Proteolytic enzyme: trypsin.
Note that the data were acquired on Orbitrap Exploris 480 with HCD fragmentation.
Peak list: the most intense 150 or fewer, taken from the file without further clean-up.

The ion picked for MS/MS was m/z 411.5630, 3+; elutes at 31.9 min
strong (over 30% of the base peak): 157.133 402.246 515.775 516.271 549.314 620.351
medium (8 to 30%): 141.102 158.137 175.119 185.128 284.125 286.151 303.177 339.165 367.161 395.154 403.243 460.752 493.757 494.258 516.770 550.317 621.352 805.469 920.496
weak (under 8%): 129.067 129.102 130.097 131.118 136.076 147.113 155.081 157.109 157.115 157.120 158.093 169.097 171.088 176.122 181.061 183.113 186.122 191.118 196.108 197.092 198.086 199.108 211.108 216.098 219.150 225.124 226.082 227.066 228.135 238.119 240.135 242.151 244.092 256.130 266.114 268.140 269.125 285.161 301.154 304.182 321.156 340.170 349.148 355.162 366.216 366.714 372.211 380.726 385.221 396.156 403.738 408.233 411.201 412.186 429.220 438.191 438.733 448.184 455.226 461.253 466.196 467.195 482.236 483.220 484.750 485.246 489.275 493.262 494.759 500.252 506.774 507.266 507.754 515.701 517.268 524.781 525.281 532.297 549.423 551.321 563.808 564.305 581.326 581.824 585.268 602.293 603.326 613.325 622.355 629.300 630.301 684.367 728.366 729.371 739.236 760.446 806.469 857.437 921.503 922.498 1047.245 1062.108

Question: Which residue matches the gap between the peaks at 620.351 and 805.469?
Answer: For a gap of 185.118, the match is lysine (K) with carbamidomethylation, with residue mass 185.116.

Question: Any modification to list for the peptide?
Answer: Yes - carbamidomethylation on K5.

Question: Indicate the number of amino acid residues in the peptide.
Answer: 10 residues in total.

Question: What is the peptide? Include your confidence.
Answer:
1. ALQDK(cam)AFVQR (0.90)

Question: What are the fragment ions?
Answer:
ion	m/z
a2	157.133
y5	620.351
y8-NH3²⁺	516.271
y4	549.314
y8-H2O²⁺	515.775
y3	402.246
y1	175.119
y8-NH3²⁺ M+1	516.770
y2	303.177
y5 M+1	621.352
y4 M+1	550.317
b2	185.128
y6	805.469
y2-NH3	286.151
y7	920.496
y7²⁺	460.752
a2 M+1	158.137
y6 M+1	806.469
y7 M+1	921.503
y8-NH3²⁺ M+2	517.268
y7²⁺ M+1	461.253
int(VQ)	228.135
y8²⁺	524.781
int(QD)	244.092
y9²⁺	581.326
y2 M+1	304.182
y1-NH3	158.093
y8²⁺ M+1	525.281
b6	684.367
int(LQ)	242.151
y7 M+2	922.498
y1-H2O	157.109
y5 M+2	622.355
y3-NH3	385.221
y5-NH3	603.326
int(QD-CO)	216.098
y1 M+1	176.122
b5	613.325
y4 M+2	551.321

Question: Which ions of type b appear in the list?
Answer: b2, b5 and b6.

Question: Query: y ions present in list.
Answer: y1, y2, y3, y4, y5, y6, y7, y8 and y9.

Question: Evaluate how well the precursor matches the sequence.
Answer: The error is -0.1 ppm, given a calculated m/z of 411.5630.

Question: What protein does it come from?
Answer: Extra-cytoplasmic Solute Receptor protein (bug, Q1LR19), residues 277 to 286.